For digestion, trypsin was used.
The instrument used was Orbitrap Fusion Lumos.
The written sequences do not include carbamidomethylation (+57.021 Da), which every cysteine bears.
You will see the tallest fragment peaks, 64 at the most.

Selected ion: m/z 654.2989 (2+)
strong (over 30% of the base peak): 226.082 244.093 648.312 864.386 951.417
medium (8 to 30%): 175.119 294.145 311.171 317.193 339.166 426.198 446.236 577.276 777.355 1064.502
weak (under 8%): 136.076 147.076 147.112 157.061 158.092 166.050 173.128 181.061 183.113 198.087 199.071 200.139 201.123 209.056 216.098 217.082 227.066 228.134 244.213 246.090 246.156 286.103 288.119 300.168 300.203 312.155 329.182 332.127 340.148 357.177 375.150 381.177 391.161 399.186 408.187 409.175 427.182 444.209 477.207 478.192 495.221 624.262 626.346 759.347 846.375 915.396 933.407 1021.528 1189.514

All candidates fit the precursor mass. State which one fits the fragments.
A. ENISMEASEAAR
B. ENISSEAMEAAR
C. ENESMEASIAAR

The answer is ENISSEAMEAAR, option B. The counts of b and y ions that match are 10 for A, 13 for B and 5 for C.

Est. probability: 99%
Labelled peaks: y1-NH3 = 158.092 | internal IS-CO = 173.128 | y1 = 175.119 | internal IS-H2O = 183.113 | internal SE-H2O = 199.071 | internal NI-CO = 200.139 | internal IS = 201.123 | a2 = 216.098 | internal SE = 217.082 | b2-H2O = 226.082 | b2-NH3 = 227.066 | internal NI = 228.134 | b2 = 244.093 | y2 = 246.156 | internal SEA = 288.119 | y3-NH3 = 300.168 | y3 = 317.193 | a3 = 329.182 | internal EAM = 332.127 | b3-H2O = 339.166 | b3-NH3 = 340.148 | b3 = 357.177 | internal SSEA = 375.150 | b4-H2O = 426.198 | b4-NH3 = 427.182 | b4 = 444.209 | y4 = 446.236 | y5 = 577.276 | y6 = 648.312 | y7-H2O = 759.347 | y7 = 777.355 | y8-H2O = 846.375 | y8 = 864.386 | y9-H2O = 933.407 | y9 = 951.417 | y10 = 1064.502